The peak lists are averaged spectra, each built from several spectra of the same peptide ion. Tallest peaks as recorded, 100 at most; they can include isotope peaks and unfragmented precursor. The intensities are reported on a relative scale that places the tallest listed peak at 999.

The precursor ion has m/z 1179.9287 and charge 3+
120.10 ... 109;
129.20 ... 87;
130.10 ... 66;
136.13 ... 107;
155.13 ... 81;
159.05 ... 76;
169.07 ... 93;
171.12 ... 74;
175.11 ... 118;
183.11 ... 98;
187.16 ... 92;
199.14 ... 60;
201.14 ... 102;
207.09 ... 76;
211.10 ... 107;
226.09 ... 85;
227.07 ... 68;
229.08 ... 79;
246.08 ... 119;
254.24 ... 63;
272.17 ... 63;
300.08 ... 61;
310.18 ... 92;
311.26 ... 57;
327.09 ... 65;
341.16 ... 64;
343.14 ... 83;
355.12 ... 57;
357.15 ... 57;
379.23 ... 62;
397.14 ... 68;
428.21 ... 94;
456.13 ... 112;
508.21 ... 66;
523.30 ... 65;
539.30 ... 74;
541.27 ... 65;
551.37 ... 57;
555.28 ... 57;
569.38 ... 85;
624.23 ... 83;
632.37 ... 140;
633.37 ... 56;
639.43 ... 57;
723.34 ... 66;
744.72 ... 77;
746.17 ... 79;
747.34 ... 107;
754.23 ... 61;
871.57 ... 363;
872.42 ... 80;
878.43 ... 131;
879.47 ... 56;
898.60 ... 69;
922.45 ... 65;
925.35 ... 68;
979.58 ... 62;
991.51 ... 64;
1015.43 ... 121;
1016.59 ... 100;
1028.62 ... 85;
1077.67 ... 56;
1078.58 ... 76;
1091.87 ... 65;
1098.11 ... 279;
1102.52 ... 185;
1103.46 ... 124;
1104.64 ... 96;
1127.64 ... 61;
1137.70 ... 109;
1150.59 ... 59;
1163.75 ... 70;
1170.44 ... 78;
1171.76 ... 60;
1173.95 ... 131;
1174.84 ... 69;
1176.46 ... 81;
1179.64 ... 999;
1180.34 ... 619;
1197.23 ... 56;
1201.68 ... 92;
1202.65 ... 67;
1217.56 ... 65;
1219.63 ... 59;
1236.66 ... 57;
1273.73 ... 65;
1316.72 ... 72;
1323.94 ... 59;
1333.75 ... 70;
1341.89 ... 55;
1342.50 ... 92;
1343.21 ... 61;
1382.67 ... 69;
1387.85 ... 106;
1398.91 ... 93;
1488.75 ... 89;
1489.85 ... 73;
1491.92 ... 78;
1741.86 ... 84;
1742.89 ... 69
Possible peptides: {"MNPLVSVLHLYDVVN(+0.98)TPGVTADVSHMDTSAVVR": 0.99}
Chemical formula: C154H249N41O50S2 | Monoisotopic mass: 3536.7643 Da | Share of listed intensity explained: 36% | Stretches of unproven order: M1-N2, S6-L8, Y11-D12, P17-V19, T20-A21, T28-A30
Fragment assignments:
* 136.13 = immonium Y
* 175.11 = y1
* 187.16 = y3++
* 229.08 = b2-NH3
* 246.08 = b2
* 343.14 = b3
* 456.13 = b4
* 508.21 = y9++
* 555.28 = b5
* 632.37 = y6
* 633.37 = y6 isotope
* 723.34 = b7-H2O
* 747.34 = y7
* 871.57 = y17++
* 878.43 = y8
* 879.47 = y8 isotope
* 922.45 = y18++
* 979.58 = y19++
* 991.51 = b9
* 1015.43 = y9
* 1016.59 = y9 isotope
* 1078.58 = y21++
* 1102.52 = y10
* 1103.46 = y10 isotope
* 1173.95 = parent-H2O+++
* 1201.68 = y11
* 1202.65 = y11 isotope
* 1217.56 = y23++
* 1316.72 = y12
* 1333.75 = y25-H2O++
* 1342.50 = y25++
* 1382.67 = b12
* 1488.75 = y14
* 1489.85 = y14 isotope
* 1741.86 = y17
* 1742.89 = y17 isotope

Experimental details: Species of origin: Zea mays. Acquired with HCD fragmentation. Fragment m/z values are accurate only to about 0.5.